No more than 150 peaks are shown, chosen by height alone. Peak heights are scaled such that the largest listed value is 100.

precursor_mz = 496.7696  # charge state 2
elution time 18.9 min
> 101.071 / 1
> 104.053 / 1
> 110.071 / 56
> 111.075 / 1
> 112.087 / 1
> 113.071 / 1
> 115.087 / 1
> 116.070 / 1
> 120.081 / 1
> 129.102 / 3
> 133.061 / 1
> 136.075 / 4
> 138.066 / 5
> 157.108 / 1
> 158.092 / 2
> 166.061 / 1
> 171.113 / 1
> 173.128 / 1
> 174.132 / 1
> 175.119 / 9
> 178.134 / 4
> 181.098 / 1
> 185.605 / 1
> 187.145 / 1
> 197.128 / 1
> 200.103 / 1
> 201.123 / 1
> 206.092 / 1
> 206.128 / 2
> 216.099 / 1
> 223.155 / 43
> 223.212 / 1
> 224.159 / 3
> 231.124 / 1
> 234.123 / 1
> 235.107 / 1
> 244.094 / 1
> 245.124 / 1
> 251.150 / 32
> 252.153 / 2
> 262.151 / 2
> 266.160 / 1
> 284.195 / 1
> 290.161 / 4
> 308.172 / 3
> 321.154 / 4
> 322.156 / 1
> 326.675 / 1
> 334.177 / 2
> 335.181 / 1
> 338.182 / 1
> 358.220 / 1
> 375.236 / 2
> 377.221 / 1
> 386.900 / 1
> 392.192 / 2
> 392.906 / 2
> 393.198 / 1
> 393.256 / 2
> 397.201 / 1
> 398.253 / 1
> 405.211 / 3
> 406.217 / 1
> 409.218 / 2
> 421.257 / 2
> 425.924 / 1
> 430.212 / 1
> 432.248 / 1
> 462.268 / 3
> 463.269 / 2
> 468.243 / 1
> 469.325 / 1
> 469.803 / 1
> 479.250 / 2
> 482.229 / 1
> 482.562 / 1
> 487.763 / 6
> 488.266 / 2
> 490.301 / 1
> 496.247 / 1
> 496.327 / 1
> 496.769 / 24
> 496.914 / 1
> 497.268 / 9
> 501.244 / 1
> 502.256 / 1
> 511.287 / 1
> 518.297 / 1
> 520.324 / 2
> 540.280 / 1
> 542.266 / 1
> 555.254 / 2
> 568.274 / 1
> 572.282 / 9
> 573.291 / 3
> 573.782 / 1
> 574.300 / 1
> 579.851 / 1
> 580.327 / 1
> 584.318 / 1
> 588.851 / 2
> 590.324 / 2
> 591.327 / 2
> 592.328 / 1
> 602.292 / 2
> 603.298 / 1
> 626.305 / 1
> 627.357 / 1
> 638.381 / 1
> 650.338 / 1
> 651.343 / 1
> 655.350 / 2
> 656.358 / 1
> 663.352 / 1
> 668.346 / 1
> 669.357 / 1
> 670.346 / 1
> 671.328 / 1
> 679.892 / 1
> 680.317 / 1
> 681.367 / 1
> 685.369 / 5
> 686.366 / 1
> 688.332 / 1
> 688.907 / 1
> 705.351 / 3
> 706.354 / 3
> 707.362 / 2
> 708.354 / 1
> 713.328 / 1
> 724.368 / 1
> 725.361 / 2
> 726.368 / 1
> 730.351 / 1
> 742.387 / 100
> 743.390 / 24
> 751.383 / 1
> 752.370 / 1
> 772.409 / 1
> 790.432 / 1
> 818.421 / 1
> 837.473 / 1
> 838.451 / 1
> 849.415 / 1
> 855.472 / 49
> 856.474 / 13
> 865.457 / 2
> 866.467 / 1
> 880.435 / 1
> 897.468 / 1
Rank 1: HLGIYAYR, 99%
Molecular formula: C47H69N13O11; Mass error: +0.7 ppm; Bond coverage: 7 of 7; From protein: 3-deoxy-manno-octulosonate cytidylyltransferase (kdsB, B2ULW9); Species: Akkermansia muciniphila; Neutral mass: 991.525 Da
Ions assigned: {"110.071": "Imm-H", "111.075": "Imm-H isotope", "112.087": "Imm-R-NH3", "136.075": "Imm-Y", "157.108": "y1-H2O", "158.092": "y1-NH3", "171.113": "internal-LG", "175.119": "y1", "223.155": "a2", "224.159": "a2 isotope", "235.107": "internal-YA", "251.150": "b2", "252.153": "b2 isotope", "284.195": "internal-LGI", "290.161": "b3-H2O", "308.172": "b3", "321.154": "y2-NH3", "322.156": "y2-NH3 isotope", "334.177": "internal-GIY", "335.181": "internal-GIY isotope", "338.182": "y2", "392.192": "y3-NH3", "393.198": "y3-NH3 isotope", "405.211": "internal-GIYA", "406.217": "internal-GIYA isotope", "409.218": "y3", "421.257": "b4", "487.763": "prec-H2O++", "488.266": "prec-H2O++ isotope", "496.769": "prec++", "497.268": "prec++ isotope", "555.254": "y4-NH3", "572.282": "y4", "584.318": "b5", "627.357": "a6", "655.350": "b6", "656.358": "b6 isotope", "668.346": "y5-NH3", "685.369": "y5", "725.361": "y6-NH3", "726.368": "y6-NH3 isotope", "742.387": "y6", "743.390": "y6 isotope", "818.421": "b7", "838.451": "y7-NH3", "855.472": "y7", "856.474": "y7 isotope"}
Probably co-isolated: KHMLASLDQSLSR (3+), giving y2 262.151, b2 266.160, y3 375.236, b3 397.201, y4 462.268, y5 590.324, y6 705.351

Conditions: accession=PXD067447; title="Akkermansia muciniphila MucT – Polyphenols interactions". Species sampled: Akkermansia muciniphila ATCC BAA-835. Conditions of this sample: strain: MucT (ATCC BAA-835); material: cells; medium: basal medium; treatment: vehicle control; time: 21 h. Digestion of the proteins employed trypsin. For these measurements the instrument was Orbitrap Exploris 480 and fragmentation was done by HCD.